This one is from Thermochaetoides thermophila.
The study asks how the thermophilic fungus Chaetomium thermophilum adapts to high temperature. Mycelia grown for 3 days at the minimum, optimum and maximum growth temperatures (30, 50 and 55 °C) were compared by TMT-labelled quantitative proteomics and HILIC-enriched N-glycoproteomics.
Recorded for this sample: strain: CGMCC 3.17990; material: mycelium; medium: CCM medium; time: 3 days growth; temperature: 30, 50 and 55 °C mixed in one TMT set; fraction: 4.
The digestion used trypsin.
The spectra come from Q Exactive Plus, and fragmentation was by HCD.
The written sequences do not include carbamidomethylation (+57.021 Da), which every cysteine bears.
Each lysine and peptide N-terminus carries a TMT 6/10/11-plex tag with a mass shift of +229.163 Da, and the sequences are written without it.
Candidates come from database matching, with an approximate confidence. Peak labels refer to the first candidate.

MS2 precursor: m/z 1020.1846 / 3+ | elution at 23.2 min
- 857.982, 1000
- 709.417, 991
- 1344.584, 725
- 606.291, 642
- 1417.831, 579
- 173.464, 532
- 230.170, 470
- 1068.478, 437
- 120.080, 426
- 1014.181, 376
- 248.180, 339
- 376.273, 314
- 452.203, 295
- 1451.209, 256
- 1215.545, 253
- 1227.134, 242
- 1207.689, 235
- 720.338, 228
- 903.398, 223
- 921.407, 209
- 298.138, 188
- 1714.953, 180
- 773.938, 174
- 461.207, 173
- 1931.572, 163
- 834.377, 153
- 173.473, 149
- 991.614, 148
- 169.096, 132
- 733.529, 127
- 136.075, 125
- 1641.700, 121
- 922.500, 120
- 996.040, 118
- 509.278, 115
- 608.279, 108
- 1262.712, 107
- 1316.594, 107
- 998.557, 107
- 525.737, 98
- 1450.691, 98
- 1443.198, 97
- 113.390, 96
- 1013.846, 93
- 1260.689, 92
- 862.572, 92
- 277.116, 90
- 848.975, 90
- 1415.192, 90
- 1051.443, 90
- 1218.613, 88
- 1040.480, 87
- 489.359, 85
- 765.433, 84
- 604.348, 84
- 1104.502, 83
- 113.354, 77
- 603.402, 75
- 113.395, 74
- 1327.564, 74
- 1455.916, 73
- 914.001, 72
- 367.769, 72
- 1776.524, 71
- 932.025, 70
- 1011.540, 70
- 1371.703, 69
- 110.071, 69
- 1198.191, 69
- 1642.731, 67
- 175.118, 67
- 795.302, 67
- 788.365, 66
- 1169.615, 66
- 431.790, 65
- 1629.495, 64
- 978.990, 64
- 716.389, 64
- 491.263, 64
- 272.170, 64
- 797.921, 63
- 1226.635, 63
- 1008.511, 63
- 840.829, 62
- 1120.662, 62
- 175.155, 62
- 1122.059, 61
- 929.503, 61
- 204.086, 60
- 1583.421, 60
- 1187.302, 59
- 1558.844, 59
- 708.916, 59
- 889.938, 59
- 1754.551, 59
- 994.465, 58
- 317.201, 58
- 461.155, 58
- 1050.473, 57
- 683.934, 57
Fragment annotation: y1 (376.273), y2 (733.529), y3 (862.572), y3 2+ (431.790), y4 (991.614), y5 (1120.662), y6 (1207.689), y6 2+ (604.348), y8 (1417.831), y8 2+ (709.417), y9 2+ (773.938), y11 (1714.953), y11 2+ (857.982), y12 2+ (922.500), y13 2+ (996.040), y17 2+ (1227.134), b1 (317.201), b3 (491.263), b4 (606.291), b5 (720.338), b6 (834.377), b7 (921.407), b8 (1068.478), b9 (1215.545), b10 (1344.584), b13 (1641.700), y9-NH3 2+ (765.433), y11-H2O 2+ (848.975), y12-NH3 2+ (914.001), y17-NH3 2+ (1218.613), b7-H2O (903.398), b8-H2O (1050.473), b8-NH3 (1051.443), b10-NH3 (1327.564), a8 (1040.480), a10 (1316.594), precursor-H2O 3+ (1014.181), int PA (169.096), int FE (277.116), int EPA (298.138), immonium F (120.080), intact tag (230.170)
Suggested sequence: SSSN[Deamidated]NNSFFEPAEPLSEEEKK
Certainty: 98%
Modified residues: deamidation on N4 | Molecular formula: C125[13C]12H211N28[15N]3O47 | Calculated mass: 3057.5387 Da | Intensity explained: 64% | Backbone bonds with an ion: 17 of 20 | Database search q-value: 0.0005 | Source protein: Lon protease homolog, mitochondrial (PIM1, G0S8D7) | Organism: Chaetomium thermophilum | Neutral mass: 3057.532 Da | Order taken from the database: P11-A12, P14-L15